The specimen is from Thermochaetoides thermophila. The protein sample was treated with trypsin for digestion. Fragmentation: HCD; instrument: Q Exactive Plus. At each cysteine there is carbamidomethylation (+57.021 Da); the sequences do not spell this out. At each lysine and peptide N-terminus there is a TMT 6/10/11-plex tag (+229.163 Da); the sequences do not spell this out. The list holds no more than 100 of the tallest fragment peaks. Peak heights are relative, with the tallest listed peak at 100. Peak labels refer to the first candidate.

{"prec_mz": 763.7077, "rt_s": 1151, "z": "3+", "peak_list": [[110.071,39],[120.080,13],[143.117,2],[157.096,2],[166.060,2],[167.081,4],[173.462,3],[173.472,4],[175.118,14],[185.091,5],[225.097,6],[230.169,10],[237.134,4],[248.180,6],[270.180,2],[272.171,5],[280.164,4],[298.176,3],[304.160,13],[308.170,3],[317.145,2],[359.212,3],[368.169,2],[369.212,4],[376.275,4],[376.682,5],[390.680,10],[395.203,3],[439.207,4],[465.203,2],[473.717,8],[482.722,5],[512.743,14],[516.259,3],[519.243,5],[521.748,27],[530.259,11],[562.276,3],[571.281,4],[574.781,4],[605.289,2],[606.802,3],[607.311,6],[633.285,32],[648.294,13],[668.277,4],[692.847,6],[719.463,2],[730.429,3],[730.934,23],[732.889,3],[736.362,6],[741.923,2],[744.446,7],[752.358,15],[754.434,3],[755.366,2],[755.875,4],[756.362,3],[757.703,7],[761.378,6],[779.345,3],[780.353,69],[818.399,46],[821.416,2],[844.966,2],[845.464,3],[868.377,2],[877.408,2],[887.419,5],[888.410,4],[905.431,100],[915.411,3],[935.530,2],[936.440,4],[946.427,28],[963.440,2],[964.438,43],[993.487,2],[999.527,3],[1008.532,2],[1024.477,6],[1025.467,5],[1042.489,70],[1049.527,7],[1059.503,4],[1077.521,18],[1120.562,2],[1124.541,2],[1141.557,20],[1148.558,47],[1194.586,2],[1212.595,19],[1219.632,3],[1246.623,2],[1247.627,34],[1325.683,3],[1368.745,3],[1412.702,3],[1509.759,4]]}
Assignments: {"y8": 905.431, "y9": 1042.489, "b4": 780.353, "b8": 1148.558, "y7": 818.399, "b6": 964.438, "imm H": 110.071, "b9": 1247.627, "b3": 633.285, "b6-H2O": 946.427, "y9^2+": 521.748, "y10": 1141.557, "y11": 1212.595, "b7": 1077.521, "a4": 752.358, "y1": 175.118, "y9-H2O^2+": 512.743, "y5": 648.294, "y2": 304.160, "imm F": 120.080, "whole tag": 230.169, "a7": 1049.527, "prec-H2O^3+": 757.703, "y9-H2O": 1024.477, "b10^2+": 692.847, "y6": 761.378, "b11^2+": 736.362, "HS internal": 225.097, "y9-NH3": 1025.467, "y8-H2O": 887.419, "b2": 519.243, "PS internal": 185.091, "b12-H2O^2+": 755.875, "VH internal": 237.134, "y8-NH3": 888.410, "PS-H2O internal": 167.081, "y14": 1509.759, "PSIA internal": 369.212, "PSI-H2O internal": 280.164, "a6": 936.440, "y10^2+": 571.281, "b7-H2O": 1059.503, "y13": 1412.702, "b1": 359.212, "y11^2+": 606.802, "y12": 1325.683, "a9": 1219.632, "y10-H2O^2+": 562.276, "b12-NH3^2+": 756.362, "PSI internal": 298.176, "AVH internal": 308.170, "AVHS internal": 395.203, "b13^2+": 821.416, "a3": 605.289, "b5": 877.408, "y11-H2O": 1194.586, "a8": 1120.562, "b16^2+": 993.487, "PS-CO internal": 157.096, "y10-NH3": 1124.541}
ID: ECNFPSIAVHSGISQEER
Certainty: very high
Modifications: only the fixed ones | Elemental formula: C94[13C]4H154N27[15N]O33S | Theoretical neutral mass: 2288.1058 Da | Precursor mass error: -2.0 ppm | Share of listed intensity explained: 84% | Bond coverage: 15 of 17 | Observed mass: 2288.101 Da | Residues whose order the peaks leave open: S14-E16